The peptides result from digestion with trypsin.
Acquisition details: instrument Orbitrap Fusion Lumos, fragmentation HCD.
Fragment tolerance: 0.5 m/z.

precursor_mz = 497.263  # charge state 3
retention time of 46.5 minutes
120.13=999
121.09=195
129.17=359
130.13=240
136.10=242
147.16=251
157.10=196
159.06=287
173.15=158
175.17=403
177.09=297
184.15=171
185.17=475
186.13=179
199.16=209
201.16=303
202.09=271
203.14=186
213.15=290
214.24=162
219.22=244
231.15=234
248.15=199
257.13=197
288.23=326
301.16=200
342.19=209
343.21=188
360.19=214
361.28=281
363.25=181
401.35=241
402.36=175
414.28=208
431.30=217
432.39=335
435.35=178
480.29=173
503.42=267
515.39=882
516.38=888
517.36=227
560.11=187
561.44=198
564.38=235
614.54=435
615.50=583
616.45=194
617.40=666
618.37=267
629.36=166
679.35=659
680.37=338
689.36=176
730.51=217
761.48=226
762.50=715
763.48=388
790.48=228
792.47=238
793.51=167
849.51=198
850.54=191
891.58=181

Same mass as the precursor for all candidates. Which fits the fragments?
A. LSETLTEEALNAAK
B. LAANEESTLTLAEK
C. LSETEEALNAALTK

C, i.e. LSETEEALNAALTK. Matched b and y fragment ions: 5 for A, 5 for B and 12 for C.

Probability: 0.99
Ions assigned: 147.16: y1; 248.15: y2; 361.28: y3; 432.39: y4; 503.42: y5; 617.40: y6; 730.51: y7; 401.35: y8²⁺; 201.16: b2; 431.30: b4; 689.36: b6; 129.17: y1-H2O; 231.15: y2-NH3; 414.28: y4-H2O; 173.15: a2; 618.37: y6+i